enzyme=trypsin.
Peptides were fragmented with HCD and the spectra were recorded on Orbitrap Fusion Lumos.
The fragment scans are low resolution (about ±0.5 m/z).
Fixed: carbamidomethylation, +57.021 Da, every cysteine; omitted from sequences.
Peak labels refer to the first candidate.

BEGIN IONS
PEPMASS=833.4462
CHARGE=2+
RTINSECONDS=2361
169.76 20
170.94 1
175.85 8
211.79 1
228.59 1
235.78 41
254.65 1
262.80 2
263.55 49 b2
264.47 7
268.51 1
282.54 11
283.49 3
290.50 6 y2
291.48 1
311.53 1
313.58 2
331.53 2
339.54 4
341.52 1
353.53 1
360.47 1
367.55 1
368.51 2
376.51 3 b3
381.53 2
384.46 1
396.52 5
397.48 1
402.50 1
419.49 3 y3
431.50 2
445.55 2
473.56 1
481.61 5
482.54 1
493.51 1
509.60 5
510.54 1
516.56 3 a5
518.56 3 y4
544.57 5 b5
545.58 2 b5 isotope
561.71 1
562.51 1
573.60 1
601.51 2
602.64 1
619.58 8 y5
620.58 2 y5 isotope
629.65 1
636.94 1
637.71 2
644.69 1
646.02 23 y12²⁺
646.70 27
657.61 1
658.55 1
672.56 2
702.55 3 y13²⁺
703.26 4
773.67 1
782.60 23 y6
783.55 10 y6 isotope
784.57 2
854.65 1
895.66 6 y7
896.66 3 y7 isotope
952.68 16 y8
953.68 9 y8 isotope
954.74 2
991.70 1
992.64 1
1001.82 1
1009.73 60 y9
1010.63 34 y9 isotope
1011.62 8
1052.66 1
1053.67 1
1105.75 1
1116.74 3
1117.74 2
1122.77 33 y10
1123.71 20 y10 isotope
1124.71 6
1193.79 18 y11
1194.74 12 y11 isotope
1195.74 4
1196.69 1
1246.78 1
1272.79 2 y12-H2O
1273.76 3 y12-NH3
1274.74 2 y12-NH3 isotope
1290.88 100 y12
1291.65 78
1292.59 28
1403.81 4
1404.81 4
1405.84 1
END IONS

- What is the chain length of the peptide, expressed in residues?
  Peptide length = 15 residues.

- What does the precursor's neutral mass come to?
  The m/z less the proton mass (1.00728), all multiplied by 2, is 1664.878 Da.

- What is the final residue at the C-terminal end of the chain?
  R, arginine.

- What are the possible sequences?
  VYIPALGGIYTVEDR
Chance of being right: 0.99

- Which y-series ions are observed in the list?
  y2, y3, y4, y5, y6, y7, y8, y9, y10, y11, y12 and y13.

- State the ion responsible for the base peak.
  The annotation at m/z 1290.88 is y12, which stands for the last 12 residues (PALGGIYTVEDR), charge 1+.

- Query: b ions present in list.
  b2, b3 and b5.

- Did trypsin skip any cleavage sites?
  It has none.